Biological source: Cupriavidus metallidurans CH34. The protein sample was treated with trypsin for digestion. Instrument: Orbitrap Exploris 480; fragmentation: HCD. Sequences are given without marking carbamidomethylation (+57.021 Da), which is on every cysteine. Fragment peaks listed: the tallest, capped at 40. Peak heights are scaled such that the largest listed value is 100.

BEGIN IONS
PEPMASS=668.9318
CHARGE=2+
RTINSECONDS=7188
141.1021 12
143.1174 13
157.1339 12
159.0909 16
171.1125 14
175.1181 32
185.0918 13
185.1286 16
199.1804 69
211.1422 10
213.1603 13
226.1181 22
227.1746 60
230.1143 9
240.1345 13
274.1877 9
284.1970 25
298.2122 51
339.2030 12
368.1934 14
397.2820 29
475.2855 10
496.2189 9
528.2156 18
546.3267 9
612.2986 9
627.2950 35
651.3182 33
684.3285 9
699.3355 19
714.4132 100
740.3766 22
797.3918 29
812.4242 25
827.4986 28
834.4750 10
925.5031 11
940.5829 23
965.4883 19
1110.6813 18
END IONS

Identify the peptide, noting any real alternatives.
LIAVLLPAAQSLK (prob. 99%)

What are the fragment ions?
143.1174 is internal AV-28, 157.1339 is internal IA-28, 171.1125 is internal AV, 185.1286 is internal IA, 199.1804 is a_2, 211.1422 is internal LP, 213.1603 is internal VL, 227.1746 is b_2, 240.1345 is internal PAA, 284.1970 is internal IAV, 298.2122 is b_3, 368.1934 is internal PAAQ, 397.2820 is b_4, 475.2855 is y_4, 546.3267 is y_5, 714.4132 is y_7, 827.4986 is y_8, 940.5829 is y_9, 1110.6813 is y_11
Further peaks fit a co-eluting peptide: HFDQVIGVSVLLSVDNHK, charge 3, m/z 669.69; its peaks: 528.2156 is b_4, 740.3766 is b_6, 797.3918 is b_7, 812.4242 is y_7, 925.5031 is y_8